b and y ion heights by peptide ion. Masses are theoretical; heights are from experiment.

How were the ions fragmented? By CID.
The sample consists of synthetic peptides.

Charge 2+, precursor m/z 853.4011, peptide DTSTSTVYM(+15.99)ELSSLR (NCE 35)
288.203 = 33 [y2]
304.114 = 4 [b3]
375.235 = 185 [y3]
405.162 = 17 [b4]
426.218 = 38 [y7^2]
462.267 = 380 [y4]
492.194 = 13 [b5]
507.750 = 5 [y8^2]
557.284 = 60 [y9^2]
575.351 = 133 [y5]
593.241 = 26 [b6]
607.808 = 8 [y10^2]
651.324 = 14 [y11^2]
692.310 = 114 [b7]
701.848 = 51 [y12^2]
704.394 = 126 [y6]
745.364 = 98 [y13^2]
795.888 = 48 [y14^2]
1002.408 = 40 [b9]
1014.492 = 1000 [y8]
1113.561 = 224 [y9]
1131.451 = 39 [b10]
1214.609 = 186 [y10]
1244.535 = 230 [b11]
1301.641 = 129 [y11]
1331.567 = 122 [b12]
1402.688 = 31 [y12]
1418.599 = 27 [b13]
1489.720 = 9 [y13]
1531.683 = 60 [b14]

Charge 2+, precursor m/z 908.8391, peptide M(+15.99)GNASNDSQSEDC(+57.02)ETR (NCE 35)
276.167 = 77 [y2]
319.107 = 129 [b3]
405.209 = 58 [y3]
477.176 = 86 [b5]
565.240 = 406 [y4]
680.267 = 946 [y5]
706.246 = 365 [b7]
749.789 = 53 [y13^2]
793.278 = 80 [b8]
806.811 = 168 [y14^2]
809.309 = 493 [y6]
896.341 = 1000 [y7]
921.337 = 61 [b9]
1008.369 = 71 [b10]
1024.400 = 264 [y8]
1111.432 = 967 [y9]
1137.411 = 177 [b11]
1226.459 = 421 [y10]
1252.438 = 191 [b12]
1340.502 = 408 [y11]
1412.469 = 89 [b13]
1427.534 = 543 [y12]
1498.571 = 312 [y13]
1541.511 = 102 [b14]
1612.614 = 62 [y14]
1642.559 = 56 [b15]
1669.635 = 17 [y15]

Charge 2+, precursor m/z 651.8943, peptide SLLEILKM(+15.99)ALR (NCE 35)
201.123 = 126 [b2]
288.203 = 64 [y2]
314.207 = 234 [b3]
317.689 = 18 [y5^2]
359.240 = 204 [y3]
374.231 = 16 [y6^2]
399.260 = 31 [b7^2]
430.773 = 90 [y7^2]
443.250 = 566 [b4]
472.778 = 38 [b8^2]
495.294 = 316 [y8^2]
506.276 = 612 [y4]
508.296 = 19 [b9^2]
551.836 = 1000 [y9^2]
556.334 = 370 [b5]
608.378 = 90 [y10^2]
634.370 = 947 [y5]
669.418 = 207 [b6]
747.455 = 975 [y6]
797.513 = 161 [b7]
860.539 = 650 [y7]
944.549 = 103 [b8]
989.581 = 355 [y8]
1015.586 = 101 [b9]
1102.665 = 169 [y9]
1128.670 = 151 [b10]

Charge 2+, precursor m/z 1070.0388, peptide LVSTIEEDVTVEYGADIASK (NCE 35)
305.182 = 16 [y3]
401.239 = 4 [b4]
418.266 = 31 [y4]
514.324 = 34 [b5]
533.293 = 68 [y5]
604.330 = 51 [y6]
626.825 = 4 [y12^2]
643.366 = 23 [b6]
661.352 = 314 [y7]
684.338 = 1 [y13^2]
772.409 = 31 [b7]
813.381 = 7 [y15^2]
824.415 = 400 [y8]
887.436 = 102 [b8]
920.447 = 17 [y17^2]
953.457 = 1000 [y9]
963.963 = 30 [y18^2]
986.504 = 165 [b9]
1013.497 = 6 [y19^2]
1052.526 = 317 [y10]
1087.552 = 52 [b10]
1153.573 = 631 [y11]
1186.620 = 105 [b11]
1252.642 = 127 [y12]
1315.663 = 108 [b12]
1367.669 = 183 [y13]
1478.726 = 110 [b13]
1496.712 = 150 [y14]
1535.748 = 30 [b14]
1606.785 = 37 [b15]
1625.754 = 310 [y15]
1721.812 = 36 [b16]
1738.838 = 33 [y16]
1834.896 = 72 [b17]
1839.886 = 11 [y17]
1905.933 = 47 [b18]
1926.918 = 16 [y18]
1992.965 = 13 [b19]

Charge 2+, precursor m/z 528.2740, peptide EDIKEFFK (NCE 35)
245.077 = 62 [b2]
294.181 = 60 [y2]
349.697 = 42 [y5^2]
358.161 = 14 [b3]
406.239 = 1000 [y6^2]
441.250 = 145 [y3]
455.221 = 13 [b7^2]
463.753 = 141 [y7^2]
486.256 = 11 [b4]
570.292 = 231 [y4]
615.298 = 42 [b5]
698.387 = 210 [y5]
762.367 = 27 [b6]
811.471 = 163 [y6]
909.435 = 81 [b7]
926.498 = 7 [y7]

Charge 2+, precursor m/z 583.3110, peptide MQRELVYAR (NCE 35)
175.119 = 211 [y1]
246.156 = 120 [y2]
254.648 = 7 [y4^2]
260.106 = 148 [b2]
273.129 = 21 [b4^2]
311.190 = 14 [y5^2]
379.205 = 10 [b6^2]
409.219 = 558 [y3]
416.207 = 262 [b3]
453.761 = 291 [y7^2]
460.737 = 29 [b7^2]
496.255 = 134 [b8^2]
508.288 = 350 [y4]
517.791 = 197 [y8^2]
545.250 = 394 [b4]
621.372 = 661 [y5]
658.334 = 215 [b5]
750.414 = 1000 [y6]
757.403 = 875 [b6]
906.516 = 19 [y7]
920.466 = 512 [b7]
991.503 = 938 [b8]
1034.574 = 6 [y8]

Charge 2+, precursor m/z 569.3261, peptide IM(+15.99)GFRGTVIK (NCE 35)
259.171 = 8 [y5^2]
260.197 = 156 [y2]
261.127 = 73 [b2]
311.163 = 13 [b5^2]
318.148 = 21 [b3]
337.221 = 13 [y6^2]
359.265 = 34 [y3]
390.197 = 42 [b7^2]
439.731 = 240 [b8^2]
460.313 = 41 [y4]
465.217 = 15 [b4]
496.273 = 75 [b9^2]
512.784 = 376 [y9^2]
517.334 = 71 [y5]
621.318 = 62 [b5]
673.436 = 38 [y6]
678.339 = 32 [b6]
779.387 = 101 [b7]
820.504 = 42 [y7]
877.525 = 352 [y8]
878.455 = 918 [b8]
991.539 = 1000 [b9]
1024.561 = 19 [y9]

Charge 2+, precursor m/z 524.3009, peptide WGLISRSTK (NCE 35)
147.113 = 4 [y1]
244.108 = 646 [b2]
246.150 = 18 [y4^2]
248.160 = 53 [y2]
335.193 = 84 [y3]
346.208 = 27 [y6^2]
357.192 = 596 [b3]
357.208 = 596 [b6^2]
400.724 = 23 [b7^2]
402.751 = 464 [y7^2]
431.261 = 468 [y8^2]
451.248 = 47 [b8^2]
470.276 = 117 [b4]
491.294 = 174 [y4]
557.308 = 13 [b5]
578.326 = 985 [y5]
691.410 = 1000 [y6]
713.409 = 103 [b6]
800.441 = 107 [b7]
804.494 = 338 [y7]
861.515 = 392 [y8]
901.489 = 339 [b8]

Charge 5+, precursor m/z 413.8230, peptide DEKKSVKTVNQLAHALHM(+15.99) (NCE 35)
152.060 = 3 [y2^2]
166.053 = 225 [y1]
187.090 = 34 [b3^2]
208.602 = 6 [y3^2]
232.448 = 4 [y6^3]
244.120 = 73 [y4^2]
245.077 = 134 [b2]
251.137 = 118 [b4^2]
272.492 = 9 [b7^3]
294.653 = 35 [b5^2]
303.112 = 99 [y2]
312.650 = 261 [y5^2]
312.829 = 261 [y8^3]
339.198 = 129 [b9^3]
344.187 = 31 [b6^2]
350.843 = 105 [y9^3]
373.172 = 101 [b3]
377.212 = 155 [b10^3]
383.866 = 304 [y10^3]
404.710 = 608 [y7^2]
408.235 = 1 [b7^2]
416.196 = 40 [y3]
417.549 = 19 [y11^3]
419.898 = 98 [b11^3]
457.593 = 117 [b12^3]
458.759 = 46 [b8^2]
460.247 = 1000 [y12^3]
487.233 = 381 [y4]
493.270 = 114 [y13^3]
501.267 = 247 [b4]
508.293 = 423 [b9^2]
522.280 = 132 [y14^3]
525.761 = 208 [y9^2]
526.958 = 292 [b14^3]
550.637 = 242 [b15^3]
565.314 = 288 [b10^2]
575.295 = 44 [y10^2]
588.299 = 6 [b5]
624.292 = 67 [y5]
625.819 = 58 [y11^2]
629.344 = 110 [b11^2]
634.018 = 12 [b17^3]
685.886 = 51 [b12^2]
687.367 = 35 [b6]
689.867 = 13 [y12^2]
695.329 = 53 [y6]
721.404 = 75 [b13^2]
739.401 = 4 [y13^2]
789.934 = 7 [b14^2]
808.413 = 13 [y7]
815.462 = 9 [b7]
825.452 = 17 [b15^2]
911.012 = 1 [y16^2]
936.472 = 1 [y8]
950.524 = 1 [b17^2]
1015.578 = 2 [b9]